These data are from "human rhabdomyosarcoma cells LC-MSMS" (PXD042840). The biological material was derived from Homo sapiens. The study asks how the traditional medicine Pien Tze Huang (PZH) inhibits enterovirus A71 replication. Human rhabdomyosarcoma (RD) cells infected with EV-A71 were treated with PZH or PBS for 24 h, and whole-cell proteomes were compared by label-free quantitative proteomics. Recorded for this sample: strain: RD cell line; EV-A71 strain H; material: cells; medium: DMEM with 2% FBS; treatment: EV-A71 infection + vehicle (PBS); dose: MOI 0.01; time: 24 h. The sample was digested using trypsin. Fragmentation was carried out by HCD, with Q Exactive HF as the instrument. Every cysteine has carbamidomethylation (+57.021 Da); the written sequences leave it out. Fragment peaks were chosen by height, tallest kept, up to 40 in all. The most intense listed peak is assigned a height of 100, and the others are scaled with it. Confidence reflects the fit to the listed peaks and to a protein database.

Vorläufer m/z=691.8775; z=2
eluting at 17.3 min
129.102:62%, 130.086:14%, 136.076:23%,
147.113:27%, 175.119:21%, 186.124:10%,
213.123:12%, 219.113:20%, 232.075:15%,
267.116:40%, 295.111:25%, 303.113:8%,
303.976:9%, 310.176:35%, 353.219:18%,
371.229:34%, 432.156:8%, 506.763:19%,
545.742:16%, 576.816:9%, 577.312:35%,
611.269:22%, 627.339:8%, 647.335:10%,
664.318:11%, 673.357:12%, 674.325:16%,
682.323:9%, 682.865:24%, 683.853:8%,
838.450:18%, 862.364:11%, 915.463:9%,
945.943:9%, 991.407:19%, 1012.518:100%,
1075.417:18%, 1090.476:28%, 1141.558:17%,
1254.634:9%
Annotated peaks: 175.119 y1, 673.357 y6, 915.463 y10, 1012.518 y11, 506.763 y11 2+, 1141.558 y12, 1254.634 y13, 371.229 b3, 353.219 b3-H2O, 682.865 precursor-H2O 2+
Proposed peptide: KLEPGGGAEAQAVR
Match probability: 90%
Modifications: none | Monoisotopic mass: 1381.7314 Da | Mass error: +6.6 ppm | Backbone bonds with an ion: 6 of 13 | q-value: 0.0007 | Source protein: Filamin-C (FLNC, Q14315) | Residues: 1014-1027 | Observed mass: 1381.740 Da